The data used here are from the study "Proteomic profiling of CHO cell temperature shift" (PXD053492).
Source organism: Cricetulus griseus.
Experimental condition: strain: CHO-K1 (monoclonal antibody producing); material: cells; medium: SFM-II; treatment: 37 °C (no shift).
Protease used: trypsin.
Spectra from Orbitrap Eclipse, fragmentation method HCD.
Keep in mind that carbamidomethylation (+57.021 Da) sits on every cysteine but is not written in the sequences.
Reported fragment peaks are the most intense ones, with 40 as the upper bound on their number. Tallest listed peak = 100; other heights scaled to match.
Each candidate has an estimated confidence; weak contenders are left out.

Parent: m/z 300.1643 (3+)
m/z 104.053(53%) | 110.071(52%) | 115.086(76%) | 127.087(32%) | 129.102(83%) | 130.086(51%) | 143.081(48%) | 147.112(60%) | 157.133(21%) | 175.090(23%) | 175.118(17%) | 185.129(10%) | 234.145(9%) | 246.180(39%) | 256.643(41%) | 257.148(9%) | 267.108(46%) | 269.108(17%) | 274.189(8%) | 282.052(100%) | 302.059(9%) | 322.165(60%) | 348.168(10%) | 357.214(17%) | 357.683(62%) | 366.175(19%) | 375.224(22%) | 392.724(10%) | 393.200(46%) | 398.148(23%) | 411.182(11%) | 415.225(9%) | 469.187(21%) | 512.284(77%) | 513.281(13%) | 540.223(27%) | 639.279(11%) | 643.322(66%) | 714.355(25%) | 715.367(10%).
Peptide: IAAMHEVK (secure)
Modified residues: none; Chemical formula: C39H67N11O11S; Theoretical neutral mass: 897.4742 Da; Precursor error: -3.5 ppm; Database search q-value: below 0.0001; Protein's organism: Cricetulus griseus
Interpreted peaks: 129.102 y1-H2O; 512.284 y4; 115.086 AA-CO internal; 643.322 y5; 357.683 y6 2+; 322.165 y5 2+; 147.112 y1; 104.053 imm M; 110.071 imm H; 130.086 y1-NH3; 143.081 AA internal; 393.200 y7 2+; 267.108 HE internal; 256.643 y4 2+; 246.180 y2; 714.355 y6; 398.148 MHE internal; 375.224 y3; 469.187 AMHE internal; 157.133 a2; 366.175 HEV internal; 357.214 y3-H2O; 269.108 MH internal; 411.182 AAMH internal; 348.168 HEV-H2O internal; 185.129 b2